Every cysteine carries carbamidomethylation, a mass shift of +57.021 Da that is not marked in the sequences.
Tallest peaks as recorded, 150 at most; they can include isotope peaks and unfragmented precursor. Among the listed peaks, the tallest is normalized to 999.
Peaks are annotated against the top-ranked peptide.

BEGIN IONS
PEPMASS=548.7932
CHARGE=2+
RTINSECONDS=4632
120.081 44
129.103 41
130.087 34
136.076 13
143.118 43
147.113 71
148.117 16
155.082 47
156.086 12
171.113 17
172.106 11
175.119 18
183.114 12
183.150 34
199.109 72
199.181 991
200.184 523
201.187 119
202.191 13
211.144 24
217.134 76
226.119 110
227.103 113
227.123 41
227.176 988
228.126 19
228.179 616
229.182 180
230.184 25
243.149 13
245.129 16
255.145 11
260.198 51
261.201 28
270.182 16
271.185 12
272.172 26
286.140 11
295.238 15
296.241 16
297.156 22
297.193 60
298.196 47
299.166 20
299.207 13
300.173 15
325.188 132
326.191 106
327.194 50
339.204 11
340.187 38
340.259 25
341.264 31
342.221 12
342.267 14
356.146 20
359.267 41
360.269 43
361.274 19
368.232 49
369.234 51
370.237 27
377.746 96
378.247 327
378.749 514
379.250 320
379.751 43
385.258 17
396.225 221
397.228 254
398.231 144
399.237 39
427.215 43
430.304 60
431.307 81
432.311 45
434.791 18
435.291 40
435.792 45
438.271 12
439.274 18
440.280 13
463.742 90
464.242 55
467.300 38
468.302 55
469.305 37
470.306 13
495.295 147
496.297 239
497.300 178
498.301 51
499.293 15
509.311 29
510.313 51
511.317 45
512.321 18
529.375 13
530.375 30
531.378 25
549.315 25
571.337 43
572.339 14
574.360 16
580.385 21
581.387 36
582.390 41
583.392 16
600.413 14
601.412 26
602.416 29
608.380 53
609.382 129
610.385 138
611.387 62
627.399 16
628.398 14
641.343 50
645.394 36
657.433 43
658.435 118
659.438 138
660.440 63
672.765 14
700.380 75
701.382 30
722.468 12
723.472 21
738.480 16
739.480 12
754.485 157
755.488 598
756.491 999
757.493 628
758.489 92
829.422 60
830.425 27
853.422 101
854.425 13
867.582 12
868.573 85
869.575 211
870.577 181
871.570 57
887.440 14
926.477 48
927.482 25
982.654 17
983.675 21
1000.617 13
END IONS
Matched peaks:
175.119 → y1 +R
272.172 → y2 +P
385.258 → y3 +L
571.337 → y4 +W
700.380 → y5 +E
829.422 → y6 +E
926.477 → y7 +P
463.742 → y7^2
171.113 → b2 +GL
255.145 → y2-NH3
368.232 → y3-NH3
143.118 → a2
464.242 → y7^2 M+1
572.339 → y4 M+1
701.382 → y5 M+1
830.425 → y6 M+1
927.482 → y7 M+1
Assignment: GLPEEWLPR, fairly high
Modifications: none
Theoretical neutral mass: 1095.5713 Da
Explained intensity: 5%
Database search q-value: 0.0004
Protein: Xylulose kinase (xylB, Q2RGW8)
Residues: 199-207
Cleavage: one end was not made by the enzyme
Order not shown by the fragments: G1-L2

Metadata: Organism: Moorella thermoacetica ATCC 39073. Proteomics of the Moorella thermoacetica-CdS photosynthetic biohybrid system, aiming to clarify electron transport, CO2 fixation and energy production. Digestion enzyme: trypsin. Spectra from Orbitrap Fusion Lumos, fragmentation method HCD.